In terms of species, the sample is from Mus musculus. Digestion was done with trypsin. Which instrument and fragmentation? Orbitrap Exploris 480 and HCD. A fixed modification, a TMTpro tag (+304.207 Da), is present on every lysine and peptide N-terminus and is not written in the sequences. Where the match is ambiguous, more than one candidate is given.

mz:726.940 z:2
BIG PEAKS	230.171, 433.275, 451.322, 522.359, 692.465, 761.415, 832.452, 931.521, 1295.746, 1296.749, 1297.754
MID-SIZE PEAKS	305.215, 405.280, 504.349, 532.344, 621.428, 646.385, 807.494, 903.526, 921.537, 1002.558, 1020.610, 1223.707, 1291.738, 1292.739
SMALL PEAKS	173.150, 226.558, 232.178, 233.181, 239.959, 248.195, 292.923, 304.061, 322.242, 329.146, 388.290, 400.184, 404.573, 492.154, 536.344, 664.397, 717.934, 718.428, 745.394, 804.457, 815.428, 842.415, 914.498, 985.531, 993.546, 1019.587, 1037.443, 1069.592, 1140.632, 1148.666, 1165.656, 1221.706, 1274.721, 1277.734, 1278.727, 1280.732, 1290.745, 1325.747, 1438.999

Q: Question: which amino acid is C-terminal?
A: Lysine, written K.

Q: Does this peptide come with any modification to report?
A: No, none.

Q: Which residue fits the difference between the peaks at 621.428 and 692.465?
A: Delta = 71.037; match: alanine (A) (residue mass 71.037).

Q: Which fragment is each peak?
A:
451.322: y1 +K
522.359: y2 +A
621.428: y3 +V
692.465: y4 +A
807.494: y5 +D
921.537: y6 +N
1020.610: y7 +V
433.275: b1 +Q
532.344: b2 +V
646.385: b3 +N
761.415: b4 +D
832.452: b5 +A
931.521: b6 +V
1002.558: b7 +A
903.526: y6-H2O
815.428: b5-NH3
914.498: b6-NH3
985.531: b7-NH3
405.280: a1
504.349: a2
804.457: a5
717.934: precursor-H2O^2
718.428: precursor-NH3^2
329.146: internal VND
400.184: internal VNDA
305.215: cleaved tag

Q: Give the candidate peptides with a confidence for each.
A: QVNDAVAK
Reliability: 0.99
Alternative assignments: none

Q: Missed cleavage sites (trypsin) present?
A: None present.

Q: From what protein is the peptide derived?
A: Succinate-semialdehyde dehydrogenase, mitochondrial (Aldh5a1, Q8BWF0), residues 383 to 390.